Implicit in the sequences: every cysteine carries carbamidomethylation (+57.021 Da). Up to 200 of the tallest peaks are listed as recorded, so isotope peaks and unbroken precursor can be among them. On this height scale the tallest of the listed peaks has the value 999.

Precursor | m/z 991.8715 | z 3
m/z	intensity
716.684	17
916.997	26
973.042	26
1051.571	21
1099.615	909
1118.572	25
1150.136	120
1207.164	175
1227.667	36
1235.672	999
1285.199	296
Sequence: YGIAVGNTPGVLTETTAELAASLSLAAARR (possible, 60%)
Neutral mass: 2972.593 Da
Fragment ions:
ion	m/z
y19++	973.042
y22++	1099.615
y23++	1150.136
y24++	1207.164
y25++	1235.672
y26++	1285.199

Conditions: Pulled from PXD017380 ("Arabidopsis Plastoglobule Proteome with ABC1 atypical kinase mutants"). Sampled organism(s): Arabidopsis thaliana. Experimental condition: strain: Col-0; time: 2.5 weeks growth; medium: soil, 16 hour photoperiod. Proteolytic enzyme: trypsin. Instrument used: Q Exactive.